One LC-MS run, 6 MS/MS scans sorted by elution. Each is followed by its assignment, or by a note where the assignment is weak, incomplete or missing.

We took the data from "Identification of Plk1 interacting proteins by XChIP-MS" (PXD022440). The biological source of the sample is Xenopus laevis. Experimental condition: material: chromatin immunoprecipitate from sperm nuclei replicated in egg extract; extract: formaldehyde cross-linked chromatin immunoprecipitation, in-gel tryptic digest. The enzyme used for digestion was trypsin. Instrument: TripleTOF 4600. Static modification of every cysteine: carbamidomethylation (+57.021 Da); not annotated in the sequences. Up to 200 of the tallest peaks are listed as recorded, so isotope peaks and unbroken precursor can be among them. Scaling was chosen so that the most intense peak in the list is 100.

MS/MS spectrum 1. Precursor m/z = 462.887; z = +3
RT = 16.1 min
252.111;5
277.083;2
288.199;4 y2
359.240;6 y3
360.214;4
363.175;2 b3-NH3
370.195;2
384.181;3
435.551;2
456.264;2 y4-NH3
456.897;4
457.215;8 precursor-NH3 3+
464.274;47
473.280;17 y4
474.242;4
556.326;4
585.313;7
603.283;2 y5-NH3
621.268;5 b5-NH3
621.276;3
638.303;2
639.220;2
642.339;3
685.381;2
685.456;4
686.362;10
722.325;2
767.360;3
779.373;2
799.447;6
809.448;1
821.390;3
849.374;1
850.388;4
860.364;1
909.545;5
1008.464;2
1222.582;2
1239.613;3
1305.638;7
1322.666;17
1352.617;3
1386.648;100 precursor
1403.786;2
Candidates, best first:
1) KNHEEEM(ox)NALR, toss-up

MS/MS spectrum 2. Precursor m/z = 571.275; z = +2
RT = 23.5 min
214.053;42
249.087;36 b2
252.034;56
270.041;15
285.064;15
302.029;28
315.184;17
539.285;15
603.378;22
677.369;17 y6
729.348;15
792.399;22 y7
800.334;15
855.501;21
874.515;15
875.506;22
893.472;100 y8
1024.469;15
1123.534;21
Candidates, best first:
1) TM(ox)TDTQTSLK, toss-up

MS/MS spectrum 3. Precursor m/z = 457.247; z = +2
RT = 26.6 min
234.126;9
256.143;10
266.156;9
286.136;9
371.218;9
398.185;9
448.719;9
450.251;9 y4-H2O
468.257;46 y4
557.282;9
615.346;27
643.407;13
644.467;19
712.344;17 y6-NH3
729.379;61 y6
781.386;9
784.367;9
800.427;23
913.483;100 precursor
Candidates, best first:
1) IANFPSHK, likely

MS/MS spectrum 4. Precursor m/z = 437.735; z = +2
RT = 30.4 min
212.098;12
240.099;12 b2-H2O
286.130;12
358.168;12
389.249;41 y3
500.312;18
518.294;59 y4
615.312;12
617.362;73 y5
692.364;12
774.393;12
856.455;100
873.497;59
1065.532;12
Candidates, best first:
1) QEVETLR, very likely

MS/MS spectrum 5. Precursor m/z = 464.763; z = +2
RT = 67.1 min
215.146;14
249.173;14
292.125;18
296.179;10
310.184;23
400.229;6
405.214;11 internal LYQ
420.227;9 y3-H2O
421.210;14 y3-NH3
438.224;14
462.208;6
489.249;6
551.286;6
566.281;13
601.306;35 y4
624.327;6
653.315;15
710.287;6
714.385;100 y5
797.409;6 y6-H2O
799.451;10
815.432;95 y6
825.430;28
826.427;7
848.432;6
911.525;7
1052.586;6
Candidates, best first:
1) LTLYQYK, likely

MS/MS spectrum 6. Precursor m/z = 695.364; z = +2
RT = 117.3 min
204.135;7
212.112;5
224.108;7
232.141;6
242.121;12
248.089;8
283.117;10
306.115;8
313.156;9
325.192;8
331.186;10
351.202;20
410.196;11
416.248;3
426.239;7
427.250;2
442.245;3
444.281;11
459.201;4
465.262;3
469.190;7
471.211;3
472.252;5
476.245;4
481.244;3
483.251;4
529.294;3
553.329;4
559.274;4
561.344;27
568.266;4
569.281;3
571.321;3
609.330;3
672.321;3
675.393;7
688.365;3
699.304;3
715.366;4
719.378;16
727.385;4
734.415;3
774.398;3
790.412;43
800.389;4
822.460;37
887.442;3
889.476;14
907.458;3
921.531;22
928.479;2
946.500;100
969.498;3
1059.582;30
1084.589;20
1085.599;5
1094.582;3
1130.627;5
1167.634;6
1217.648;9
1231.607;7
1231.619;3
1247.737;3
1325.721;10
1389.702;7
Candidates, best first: no peptide assigned